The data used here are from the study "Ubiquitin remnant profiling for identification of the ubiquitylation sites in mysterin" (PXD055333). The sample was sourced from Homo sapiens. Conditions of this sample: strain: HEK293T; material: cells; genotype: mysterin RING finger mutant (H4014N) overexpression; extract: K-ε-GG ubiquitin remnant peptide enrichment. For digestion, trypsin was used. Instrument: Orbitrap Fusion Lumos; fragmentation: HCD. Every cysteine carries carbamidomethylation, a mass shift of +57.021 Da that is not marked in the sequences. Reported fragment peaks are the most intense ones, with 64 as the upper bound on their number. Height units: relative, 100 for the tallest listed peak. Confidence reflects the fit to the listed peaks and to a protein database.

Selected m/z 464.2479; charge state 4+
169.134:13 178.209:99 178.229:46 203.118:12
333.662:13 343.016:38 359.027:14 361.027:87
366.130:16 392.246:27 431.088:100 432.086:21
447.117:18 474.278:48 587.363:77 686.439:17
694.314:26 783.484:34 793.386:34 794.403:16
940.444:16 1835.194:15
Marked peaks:
474.278,y3 +GK[GG]R
587.363,y4 +I
686.439,y5 +V
783.484,y6 +P
392.246,y6^2
694.314,b6
793.386,b7 +V
940.444,b8 +F
Peptide candidates:
1) AEEHNIVFMPVIGK[GG]R (high)
Modifications: a diglycine remnant of ubiquitin on K14
Chemical formula: C82H132N24O23S
Backbone bonds with an ion: 7 of 14
From protein: Tuftelin-interacting protein 11 (TFIP11, Q9UBB9)
Observed mass: 1852.962 Da
Order not shown by the fragments: A1-I6, G13-R15